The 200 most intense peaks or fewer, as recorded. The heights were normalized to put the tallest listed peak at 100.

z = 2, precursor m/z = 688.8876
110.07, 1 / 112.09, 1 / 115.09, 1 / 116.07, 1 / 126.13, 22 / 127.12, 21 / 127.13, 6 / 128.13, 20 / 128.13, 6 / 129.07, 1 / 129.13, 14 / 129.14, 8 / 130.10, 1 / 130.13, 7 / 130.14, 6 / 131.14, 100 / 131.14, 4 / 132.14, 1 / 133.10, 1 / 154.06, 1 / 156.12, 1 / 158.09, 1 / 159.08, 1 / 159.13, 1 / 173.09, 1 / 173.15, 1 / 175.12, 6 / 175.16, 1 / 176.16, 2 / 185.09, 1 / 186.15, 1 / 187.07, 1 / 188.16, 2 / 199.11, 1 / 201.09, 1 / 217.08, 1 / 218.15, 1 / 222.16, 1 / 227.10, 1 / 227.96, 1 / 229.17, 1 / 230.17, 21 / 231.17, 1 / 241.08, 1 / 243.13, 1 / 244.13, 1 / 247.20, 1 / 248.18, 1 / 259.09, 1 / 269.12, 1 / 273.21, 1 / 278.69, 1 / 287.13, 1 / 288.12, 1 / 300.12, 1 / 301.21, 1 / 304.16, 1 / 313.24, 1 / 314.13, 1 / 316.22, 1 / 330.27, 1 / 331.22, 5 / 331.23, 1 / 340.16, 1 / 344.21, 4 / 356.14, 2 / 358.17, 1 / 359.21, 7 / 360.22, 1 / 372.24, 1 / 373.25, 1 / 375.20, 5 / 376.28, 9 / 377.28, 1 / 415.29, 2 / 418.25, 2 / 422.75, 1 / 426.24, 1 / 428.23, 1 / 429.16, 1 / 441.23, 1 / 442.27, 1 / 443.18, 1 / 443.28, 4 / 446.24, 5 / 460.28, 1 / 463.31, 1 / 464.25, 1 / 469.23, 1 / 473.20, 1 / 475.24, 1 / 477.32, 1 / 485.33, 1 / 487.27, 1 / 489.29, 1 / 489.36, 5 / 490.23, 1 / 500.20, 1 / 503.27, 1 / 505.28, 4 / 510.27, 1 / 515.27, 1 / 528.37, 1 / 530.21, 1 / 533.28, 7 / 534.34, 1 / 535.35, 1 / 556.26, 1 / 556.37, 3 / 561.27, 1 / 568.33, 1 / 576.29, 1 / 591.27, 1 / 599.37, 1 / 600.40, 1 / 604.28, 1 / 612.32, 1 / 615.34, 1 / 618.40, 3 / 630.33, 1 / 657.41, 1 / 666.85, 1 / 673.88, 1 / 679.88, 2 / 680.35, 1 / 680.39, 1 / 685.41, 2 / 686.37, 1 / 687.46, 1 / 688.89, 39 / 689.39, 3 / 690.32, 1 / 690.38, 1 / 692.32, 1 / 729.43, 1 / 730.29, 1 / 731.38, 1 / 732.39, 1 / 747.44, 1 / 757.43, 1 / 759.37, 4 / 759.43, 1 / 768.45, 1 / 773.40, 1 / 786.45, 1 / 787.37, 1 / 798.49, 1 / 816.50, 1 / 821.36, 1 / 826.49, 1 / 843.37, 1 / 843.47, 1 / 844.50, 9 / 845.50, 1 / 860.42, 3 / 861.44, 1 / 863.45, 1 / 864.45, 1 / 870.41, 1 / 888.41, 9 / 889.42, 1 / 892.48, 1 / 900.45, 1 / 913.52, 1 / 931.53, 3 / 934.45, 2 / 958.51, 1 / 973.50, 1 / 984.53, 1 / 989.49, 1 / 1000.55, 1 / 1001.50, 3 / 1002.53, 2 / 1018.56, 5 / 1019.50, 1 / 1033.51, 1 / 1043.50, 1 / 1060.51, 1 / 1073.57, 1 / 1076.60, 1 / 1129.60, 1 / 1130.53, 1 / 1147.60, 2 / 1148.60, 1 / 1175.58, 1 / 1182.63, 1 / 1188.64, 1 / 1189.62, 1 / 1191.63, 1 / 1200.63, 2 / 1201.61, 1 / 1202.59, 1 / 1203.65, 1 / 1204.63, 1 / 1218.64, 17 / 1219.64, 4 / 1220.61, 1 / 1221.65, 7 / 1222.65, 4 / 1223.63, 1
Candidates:
1) [TMT6plex]-ESSPEEIK[TMT6plex] 99%
Modifications: a TMT 6/10/11-plex tag on the N-terminus and a TMT 6/10/11-plex tag on K8
Calculated mass: 1375.7601 Da
Error: +0.4 ppm
Source protein: LP10131p (Dmel\CG12009, Q9VZR6)
Location: 727-734
Observed mass: 1375.761 Da
Stretches of unproven order: none
Fragment annotation: 126.13 reporter, 127.12 reporter, 127.13 reporter, 128.13 reporter, 128.13 reporter, 129.13 reporter, 129.14 reporter, 130.13 reporter, 130.14 reporter, 131.14 reporter, 131.14 reporter, 132.14 reporter 13C, 230.17 cleaved tag, 231.17 cleaved tag 13C, 314.13 internal SPE, 331.22 a1, 356.14 internal PEE, 359.21 b1, 360.22 b1 13C, 376.28 y1, 377.28 y1 13C, 418.25 a2, 422.75 y5²⁺, 428.23 b2-H2O, 443.18 internal SPEE, 446.24 b2, 469.23 internal PEEI, 489.36 y2, 505.28 a3, 515.27 b3-H2O, 533.28 b3, 600.40 y3-H2O, 612.32 b4-H2O, 618.40 y3, 630.33 b4, 679.88 precursor-H2O²⁺, 680.39 precursor-H2O²⁺ 13C, 688.89 precursor²⁺, 689.39 precursor²⁺ 13C, 729.43 y4-H2O, 731.38 a5, 747.44 y4, 759.37 b5, 826.49 y5-H2O, 844.50 y5, 845.50 y5 13C, 860.42 a6, 870.41 b6-H2O, 888.41 b6, 889.42 b6 13C, 913.52 y6-H2O, 931.53 y6, 973.50 a7, 1000.55 y7-H2O, 1001.50 b7, 1018.56 y7

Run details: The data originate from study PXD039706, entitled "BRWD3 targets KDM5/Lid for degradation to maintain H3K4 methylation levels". Sample source (organism): Drosophila melanogaster. Sample conditions: material: embryos; time: 18-24 h after egg laying; extract: anti-HA immunoprecipitation; mixed conditions: BRWD3-HA IP and Oregon-R control IP, 3 replicates each. Peptides were produced with trypsin as the protease. Instrument: Orbitrap Fusion (fragmentation by HCD).